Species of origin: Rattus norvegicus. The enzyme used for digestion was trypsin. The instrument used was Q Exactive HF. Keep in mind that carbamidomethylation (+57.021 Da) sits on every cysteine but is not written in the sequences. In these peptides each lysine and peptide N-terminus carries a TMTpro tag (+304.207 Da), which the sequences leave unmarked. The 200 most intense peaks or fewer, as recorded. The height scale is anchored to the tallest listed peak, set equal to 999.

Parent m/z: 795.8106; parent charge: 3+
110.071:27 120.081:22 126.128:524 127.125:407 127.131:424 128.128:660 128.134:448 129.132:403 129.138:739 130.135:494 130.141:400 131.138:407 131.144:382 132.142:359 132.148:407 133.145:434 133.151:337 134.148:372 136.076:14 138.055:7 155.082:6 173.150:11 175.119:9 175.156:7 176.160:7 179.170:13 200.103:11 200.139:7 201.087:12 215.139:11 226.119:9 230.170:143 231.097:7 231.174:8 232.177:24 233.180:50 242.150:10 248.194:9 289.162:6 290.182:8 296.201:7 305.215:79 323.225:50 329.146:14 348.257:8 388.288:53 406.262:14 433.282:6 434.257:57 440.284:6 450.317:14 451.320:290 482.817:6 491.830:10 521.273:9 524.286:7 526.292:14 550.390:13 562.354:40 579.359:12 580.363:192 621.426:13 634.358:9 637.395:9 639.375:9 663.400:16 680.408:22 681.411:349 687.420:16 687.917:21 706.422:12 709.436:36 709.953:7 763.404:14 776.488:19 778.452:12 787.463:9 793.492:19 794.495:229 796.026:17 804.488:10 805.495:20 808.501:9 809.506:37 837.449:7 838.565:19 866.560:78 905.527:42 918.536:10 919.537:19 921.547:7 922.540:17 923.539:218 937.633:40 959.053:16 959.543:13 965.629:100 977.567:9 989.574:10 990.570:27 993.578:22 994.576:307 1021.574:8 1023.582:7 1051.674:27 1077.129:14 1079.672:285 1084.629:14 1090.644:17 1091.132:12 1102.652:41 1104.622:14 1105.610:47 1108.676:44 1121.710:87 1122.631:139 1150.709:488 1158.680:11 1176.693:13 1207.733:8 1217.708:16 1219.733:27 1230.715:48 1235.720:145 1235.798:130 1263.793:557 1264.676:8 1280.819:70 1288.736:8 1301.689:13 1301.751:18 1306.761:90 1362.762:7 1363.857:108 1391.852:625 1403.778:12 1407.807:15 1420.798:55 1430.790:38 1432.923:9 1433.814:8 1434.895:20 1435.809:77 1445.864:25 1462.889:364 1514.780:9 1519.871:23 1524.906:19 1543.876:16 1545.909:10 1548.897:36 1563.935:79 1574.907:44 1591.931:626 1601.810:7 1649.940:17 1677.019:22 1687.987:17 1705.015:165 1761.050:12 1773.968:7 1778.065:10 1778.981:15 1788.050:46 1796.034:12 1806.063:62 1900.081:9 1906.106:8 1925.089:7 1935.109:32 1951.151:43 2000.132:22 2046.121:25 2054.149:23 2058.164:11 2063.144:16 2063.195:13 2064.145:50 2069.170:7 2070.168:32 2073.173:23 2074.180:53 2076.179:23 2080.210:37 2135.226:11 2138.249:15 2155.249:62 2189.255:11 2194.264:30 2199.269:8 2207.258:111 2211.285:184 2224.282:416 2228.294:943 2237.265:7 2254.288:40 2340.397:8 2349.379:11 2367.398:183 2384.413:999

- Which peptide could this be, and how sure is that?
  EKVNALQAELTEK
P(correct): 99%

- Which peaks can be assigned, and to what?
  reporter ion 126.128, reporter ion 127.125, reporter ion 127.131, reporter ion 128.128, reporter ion 128.134, reporter ion 129.132, reporter ion 129.138, reporter ion 130.135, reporter ion 130.141, reporter ion 131.138, reporter ion 131.144, reporter ion 132.142, reporter ion 132.148, reporter ion 133.145, reporter ion 133.151, reporter ion 134.148, internal-QA 200.103, internal-AE 201.087, internal-LT 215.139, internal-TE 231.097, internal-LQ 242.150, whole tag 305.215, internal-QAE 329.146, a_1 406.262, b_1 434.257, y_1 451.320, y_2-H2O 562.354, y_2 580.363, y_3-H2O 663.400, y_3 681.411, b_7-H2O^2 687.420, b_7-NH3^2 687.917, y_4-H2O 776.488, b_9-H2O^2 787.463, a_2 838.565, b_2 866.560, y_5-H2O 905.527, y_5 923.539, a_3 937.633, b_12-H2O^2 959.053, b_12-NH3^2 959.543, b_3 965.629, y_6 994.576, a_4 1051.674, b_4 1079.672, y_7-H2O 1104.622, y_7-NH3 1105.610, y_7 1122.631, b_5 1150.709, y_8-H2O 1217.708, y_8 1235.720, a_6 1235.798, b_6 1263.793, y_9-H2O 1288.736, y_9 1306.761, a_7 1363.857, b_7 1391.852, y_10-NH3 1403.778, y_10 1420.798, a_8 1434.895, b_8-NH3 1445.864, b_8 1462.889, y_11 1519.871, a_9 1563.935, b_9-NH3 1574.907, b_9 1591.931, a_10 1677.019, b_10-NH3 1687.987, b_10 1705.015, a_11 1778.065, b_11-H2O 1788.050, b_11 1806.063, b_12 1935.109

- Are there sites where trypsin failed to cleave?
  Yes: after K2 (1 in all).

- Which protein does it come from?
  ERC protein 2 (Erc2, Q8K3M6), residues 627 to 639; it is shared, with other genes numbering 1.

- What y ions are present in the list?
  y1, y2, y3, y5, y6, y7, y8, y9, y10 and y11.